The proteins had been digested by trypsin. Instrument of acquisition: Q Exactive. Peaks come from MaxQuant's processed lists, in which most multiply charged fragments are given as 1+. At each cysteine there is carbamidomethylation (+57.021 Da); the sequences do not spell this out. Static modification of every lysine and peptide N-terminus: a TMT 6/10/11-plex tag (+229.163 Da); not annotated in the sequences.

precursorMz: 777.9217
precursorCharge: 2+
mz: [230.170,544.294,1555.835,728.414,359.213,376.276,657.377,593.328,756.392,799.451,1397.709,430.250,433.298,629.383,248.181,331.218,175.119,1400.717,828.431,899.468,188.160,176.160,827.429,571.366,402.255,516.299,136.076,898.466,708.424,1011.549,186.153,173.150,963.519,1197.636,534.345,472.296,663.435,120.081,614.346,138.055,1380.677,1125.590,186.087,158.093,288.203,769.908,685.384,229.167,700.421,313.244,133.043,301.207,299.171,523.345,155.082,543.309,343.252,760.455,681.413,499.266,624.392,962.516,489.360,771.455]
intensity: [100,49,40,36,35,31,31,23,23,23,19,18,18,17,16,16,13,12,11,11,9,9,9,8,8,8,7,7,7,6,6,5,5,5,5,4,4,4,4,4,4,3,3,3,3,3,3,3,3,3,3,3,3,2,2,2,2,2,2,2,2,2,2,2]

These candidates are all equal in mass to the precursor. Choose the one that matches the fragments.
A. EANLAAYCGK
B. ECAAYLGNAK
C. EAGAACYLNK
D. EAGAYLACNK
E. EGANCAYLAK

A, EANLAAYCGK. The number of matched b and y ions is 15 for A, 2 for B, 5 for C, 5 for D and 2 for E.

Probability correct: 0.99
Assigned peaks: immonium C(cam) 133.043 | immonium Y 136.076 | int. AN-CO 158.093 | int. AN 186.087 | cleaved tag 230.170 | int. ANL 299.171 | a1 331.218 | b1 359.213 | y1 376.276 | a2 402.255 | b2 430.250 | y2 433.298 | a3 516.299 | b3 544.294 | y3 593.328 | a4 629.383 | b4 657.377 | a5 700.421 | b5 728.414 | y4 756.392 | a6 771.455 | b6 799.451 | y5 827.429 | y6 898.466 | b7 962.516 | y7 1011.549 | y8 1125.590